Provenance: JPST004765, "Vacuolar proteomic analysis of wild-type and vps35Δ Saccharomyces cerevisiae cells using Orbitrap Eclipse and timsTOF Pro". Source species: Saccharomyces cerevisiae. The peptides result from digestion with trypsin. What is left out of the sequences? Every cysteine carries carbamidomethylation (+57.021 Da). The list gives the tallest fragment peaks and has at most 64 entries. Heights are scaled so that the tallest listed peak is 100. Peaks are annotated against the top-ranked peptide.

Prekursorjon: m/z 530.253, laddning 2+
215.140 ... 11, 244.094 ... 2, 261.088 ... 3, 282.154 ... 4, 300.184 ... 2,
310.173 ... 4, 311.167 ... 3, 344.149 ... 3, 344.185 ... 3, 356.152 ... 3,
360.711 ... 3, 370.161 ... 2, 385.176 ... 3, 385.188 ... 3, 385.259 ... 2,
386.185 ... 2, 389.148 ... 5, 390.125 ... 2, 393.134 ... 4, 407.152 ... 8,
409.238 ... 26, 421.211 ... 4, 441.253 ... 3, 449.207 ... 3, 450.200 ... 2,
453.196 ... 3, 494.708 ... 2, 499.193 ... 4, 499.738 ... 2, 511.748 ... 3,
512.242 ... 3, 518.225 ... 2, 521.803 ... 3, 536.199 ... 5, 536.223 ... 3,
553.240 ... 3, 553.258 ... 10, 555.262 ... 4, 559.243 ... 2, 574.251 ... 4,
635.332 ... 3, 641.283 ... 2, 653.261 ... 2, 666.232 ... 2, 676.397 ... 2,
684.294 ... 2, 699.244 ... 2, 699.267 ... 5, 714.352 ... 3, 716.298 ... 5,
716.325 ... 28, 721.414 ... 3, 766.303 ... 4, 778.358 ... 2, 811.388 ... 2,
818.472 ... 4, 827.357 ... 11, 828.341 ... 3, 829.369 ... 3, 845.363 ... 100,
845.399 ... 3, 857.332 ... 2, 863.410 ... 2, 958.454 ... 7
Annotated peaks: {"310.173": "y2", "553.258": "y4", "716.325": "y5", "845.363": "y6", "958.454": "y7", "215.140": "b2", "344.185": "b3", "421.211": "y3-H2O", "827.357": "y6-H2O", "828.341": "y6-NH3", "244.094": "internal NE", "536.199": "internal EYNE"}
Best match: TIEYNEYK
Confidence in the match: 0.99
PTMs: none | Chemical formula: C48H70N10O17 | Explained intensity: 51% | Bonds covered: 5 of 7 | From protein: Protein phosphatase 2C homolog 4 (PTC4, P38089) | Location: 13-20 | Taxon: Saccharomyces cerevisiae | Order taken from the database: N5-E6, Y7-K8